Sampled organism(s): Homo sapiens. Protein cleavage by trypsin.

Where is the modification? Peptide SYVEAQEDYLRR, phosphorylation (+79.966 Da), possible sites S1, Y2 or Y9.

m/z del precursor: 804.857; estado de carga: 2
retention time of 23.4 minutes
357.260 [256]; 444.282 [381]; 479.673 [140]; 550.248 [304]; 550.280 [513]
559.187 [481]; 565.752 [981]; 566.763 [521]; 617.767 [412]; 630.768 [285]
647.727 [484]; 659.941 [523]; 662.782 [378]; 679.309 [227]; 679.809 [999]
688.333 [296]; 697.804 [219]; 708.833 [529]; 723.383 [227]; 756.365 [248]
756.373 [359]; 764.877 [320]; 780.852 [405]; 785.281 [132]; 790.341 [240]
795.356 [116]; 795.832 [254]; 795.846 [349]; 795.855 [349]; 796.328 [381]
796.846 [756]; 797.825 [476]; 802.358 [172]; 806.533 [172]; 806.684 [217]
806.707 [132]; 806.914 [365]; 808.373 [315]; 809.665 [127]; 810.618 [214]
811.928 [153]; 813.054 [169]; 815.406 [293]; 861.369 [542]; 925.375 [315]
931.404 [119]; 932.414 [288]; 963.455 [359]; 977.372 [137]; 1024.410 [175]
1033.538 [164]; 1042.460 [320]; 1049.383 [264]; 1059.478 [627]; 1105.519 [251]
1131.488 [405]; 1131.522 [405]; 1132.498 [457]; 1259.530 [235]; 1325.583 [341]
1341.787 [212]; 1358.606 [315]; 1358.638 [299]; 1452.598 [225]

Ion(s) y8²⁺ at 565.752, y10²⁺ at 679.809 and y10 at 1358.606: match for Y9, no match for Y2. Evidence: y8²⁺ at 565.752, y10²⁺ at 679.809 and y10 at 1358.606. Fits Y9. Does not fit S1. It is on Y9, making the peptide SYVEAQEDY(+79.97)LRR.

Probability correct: 99%
Assignments: 550.248 b5; 565.752 y8²⁺; 679.809 y10²⁺; 795.855 p-H2O²⁺; 802.358 y5; 931.404 y6; 1259.530 y9; 1358.606 y10